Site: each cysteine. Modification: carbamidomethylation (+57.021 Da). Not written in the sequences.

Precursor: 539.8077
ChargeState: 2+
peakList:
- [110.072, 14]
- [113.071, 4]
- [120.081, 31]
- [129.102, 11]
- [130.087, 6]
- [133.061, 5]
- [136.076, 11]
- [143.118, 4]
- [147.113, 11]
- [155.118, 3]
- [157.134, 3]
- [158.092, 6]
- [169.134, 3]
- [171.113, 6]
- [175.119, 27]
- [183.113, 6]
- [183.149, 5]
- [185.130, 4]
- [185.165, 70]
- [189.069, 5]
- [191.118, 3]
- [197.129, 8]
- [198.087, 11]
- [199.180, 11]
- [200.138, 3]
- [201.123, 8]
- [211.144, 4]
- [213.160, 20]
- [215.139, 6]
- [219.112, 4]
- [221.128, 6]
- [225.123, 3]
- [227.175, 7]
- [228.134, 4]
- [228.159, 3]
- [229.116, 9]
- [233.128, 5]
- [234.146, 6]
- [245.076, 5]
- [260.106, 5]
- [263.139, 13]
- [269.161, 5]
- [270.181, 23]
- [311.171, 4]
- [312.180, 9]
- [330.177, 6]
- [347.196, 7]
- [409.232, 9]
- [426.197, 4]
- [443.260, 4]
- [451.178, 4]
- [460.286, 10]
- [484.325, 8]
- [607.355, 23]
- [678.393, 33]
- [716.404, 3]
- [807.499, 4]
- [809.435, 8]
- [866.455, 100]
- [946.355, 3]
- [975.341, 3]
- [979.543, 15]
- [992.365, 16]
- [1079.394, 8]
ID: VLGMAFLTAR
How sure: 99%
Modified residues: none
Elemental formula: C49H83N13O12S
Theoretical neutral mass: 1077.6005 Da
Precursor error: +0.3 ppm
Matched intensity: 60%
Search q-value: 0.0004
Species: Spodoptera frugiperda
Measured neutral mass: 1077.601 Da
Order taken from the database: L7-A9
Peak identities: y1 = 175.119, y4 = 460.286, y5 = 607.355, y6 = 678.393, y7 = 809.435, y8 = 866.455, y9 = 979.543, b2 = 213.160, b3 = 270.181, y1-17 = 158.092, y3-17 = 330.177, y4-17 = 443.260, a2 = 185.165, int LG-28 = 143.118, int LG = 171.113, int GM = 189.069, int AF-28 = 191.118, int LT-18 = 197.129, int LT = 215.139, int AF = 219.112, int GMA = 260.106, Imm-F = 120.081

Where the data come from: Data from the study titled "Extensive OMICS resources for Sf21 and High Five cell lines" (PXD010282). Species listed for the study: Spodoptera frugiperda and Trichoplusia ni. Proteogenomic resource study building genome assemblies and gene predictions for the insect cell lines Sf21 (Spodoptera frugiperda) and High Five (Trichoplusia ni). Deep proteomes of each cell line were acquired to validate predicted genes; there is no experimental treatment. The sample: strain: Sf21; material: cells; extract: tryptic peptides, high pH reversed-phase prefractionated; method: MaxQuant Andromeda peak list, HCD FTMS. The protease used was trypsin. The peak lists were processed by MaxQuant, which moves fragments of known charge to their 1+ m/z.